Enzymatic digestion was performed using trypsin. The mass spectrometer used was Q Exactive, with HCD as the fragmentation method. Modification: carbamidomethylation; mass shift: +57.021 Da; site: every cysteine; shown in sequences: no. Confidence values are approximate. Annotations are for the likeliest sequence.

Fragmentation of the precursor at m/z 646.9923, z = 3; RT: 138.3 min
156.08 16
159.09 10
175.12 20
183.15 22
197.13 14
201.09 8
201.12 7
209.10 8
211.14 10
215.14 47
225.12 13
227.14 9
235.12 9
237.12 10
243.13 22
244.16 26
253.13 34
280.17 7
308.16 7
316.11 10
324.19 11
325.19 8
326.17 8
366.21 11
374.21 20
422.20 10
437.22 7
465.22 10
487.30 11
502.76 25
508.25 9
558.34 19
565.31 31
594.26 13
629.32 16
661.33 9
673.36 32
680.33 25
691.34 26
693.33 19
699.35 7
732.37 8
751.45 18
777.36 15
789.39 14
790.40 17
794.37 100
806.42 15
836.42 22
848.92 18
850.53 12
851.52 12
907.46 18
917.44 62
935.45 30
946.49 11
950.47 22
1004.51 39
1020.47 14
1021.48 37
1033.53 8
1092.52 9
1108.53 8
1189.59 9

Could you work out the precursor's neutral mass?
1937.955 Da, calculated as (m/z − 1.00728) × 3.

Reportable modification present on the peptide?
No modification to report.

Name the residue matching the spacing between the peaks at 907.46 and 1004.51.
The residue mass of proline (P) is 97.05, which matches the gap of 97.05.

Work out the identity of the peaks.
- y6, 794.37
- b9-H2O, 917.44
- a2, 215.14
- y8, 1004.51
- y4, 565.31
- b9, 935.45
- y8 2+, 502.76
- int PL-CO, 183.15
- b2, 243.13
- y1, 175.12
- y15 2+, 848.92
- y7, 907.46
- b8-H2O, 789.39
- b2-H2O, 225.12
- b3-H2O, 324.19
- int PL, 211.14
- b6-H2O, 661.33
- y10, 1189.59
- int PLN, 325.19
- int AH, 209.10
- int EA, 201.09
- y12 2+, 699.35

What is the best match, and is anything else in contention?
ELVEAHAGQPLNDYNLR
Estimated confidence: almost certain, 99%

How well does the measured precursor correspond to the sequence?
The calculated value is m/z 646.9938, and the resulting error is -2.3 ppm.

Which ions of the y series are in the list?
y1, y4, y6, y7, y8, y10, y12 and y15.

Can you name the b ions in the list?
b2 and b9.

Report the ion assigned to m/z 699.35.
That's y12 2+ at m/z 699.35, in other words the last 12 residues (HAGQPLNDYNLR), charge 2+.